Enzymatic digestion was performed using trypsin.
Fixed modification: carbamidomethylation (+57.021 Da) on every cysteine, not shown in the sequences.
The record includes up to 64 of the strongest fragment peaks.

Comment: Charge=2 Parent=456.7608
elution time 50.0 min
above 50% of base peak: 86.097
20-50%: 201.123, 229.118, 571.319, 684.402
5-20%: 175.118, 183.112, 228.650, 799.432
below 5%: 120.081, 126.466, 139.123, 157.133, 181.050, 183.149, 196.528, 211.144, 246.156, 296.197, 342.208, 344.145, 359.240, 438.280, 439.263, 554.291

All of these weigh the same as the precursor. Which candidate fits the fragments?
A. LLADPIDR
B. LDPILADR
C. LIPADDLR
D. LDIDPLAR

D; LDIDPLAR. The b and y ion matches total 2 for A, 5 for B, 2 for C and 8 for D.

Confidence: very high, 99%
Fragment matches: immonium L/I at 86.10, y1 at 175.12, int(PL-CO) at 183.15, a2 at 201.12, int(PL) at 211.14, y4++ at 228.65, b2 at 229.12, y2 at 246.16, int(DID) at 344.15, y3 at 359.24, y4-H2O at 438.28, y4-NH3 at 439.26, y5 at 571.32, y6 at 684.40, y7 at 799.43